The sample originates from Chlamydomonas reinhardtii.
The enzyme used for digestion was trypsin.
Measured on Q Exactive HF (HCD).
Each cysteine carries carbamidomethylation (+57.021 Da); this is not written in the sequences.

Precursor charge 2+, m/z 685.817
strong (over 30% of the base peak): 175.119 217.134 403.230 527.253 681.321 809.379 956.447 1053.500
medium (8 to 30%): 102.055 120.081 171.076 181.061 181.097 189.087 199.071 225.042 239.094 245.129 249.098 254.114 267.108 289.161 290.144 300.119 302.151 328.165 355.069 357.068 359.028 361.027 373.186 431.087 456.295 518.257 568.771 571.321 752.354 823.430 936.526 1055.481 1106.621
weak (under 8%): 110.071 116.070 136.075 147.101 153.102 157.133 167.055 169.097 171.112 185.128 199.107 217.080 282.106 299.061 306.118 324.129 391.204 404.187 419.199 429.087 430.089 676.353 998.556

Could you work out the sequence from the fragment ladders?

Charge 2+ and m/z 685.817 put the neutral mass of the precursor at 1369.619 Da.

The y ions, taken from the C-terminus, build up from water plus a proton (19.018):
y1 175.119: +156.101 = R
y2 290.144: +115.025 = D
y3 403.230: +113.086 = L/I
y4 518.257: +115.027 = D
y5 681.321: +163.064 = Y
y6 752.354: +71.033 = A
y7 809.379: +57.025 = G
y8 956.447: +147.068 = F
y9 1053.500: +97.053 = P
Difference between MH+ and the last y ion: 317.13 = a gap that could be M + W

Together the steps give {317.13}PFGAYDLDR, with each open stretch written as its mass. Read L as L or I.

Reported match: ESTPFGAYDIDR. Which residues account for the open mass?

EST weighs 317.122, for the gap of 317.13.
Calculated mass 1369.615 Da; observed 1369.619 Da.

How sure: high
Interpreted peaks: 175.119 y1, 290.144 y2, 403.230 y3, 518.257 y4, 681.321 y5, 752.354 y6, 809.379 y7, 956.447 y8, 1053.500 y9, 527.253 y9²⁺, 217.080 b2, 568.771 y10-H2O²⁺, 199.071 b2-H2O, 300.119 b3-H2O, 102.055 a1, 189.087 a2, 171.112 internal-TP-CO, 181.097 internal-TP-H2O, 199.107 internal-TP, 217.134 internal-PF-CO, 245.129 internal-PF, 302.151 internal-PFG, 373.186 internal-PFGA, 120.081 immonium F, 136.075 immonium Y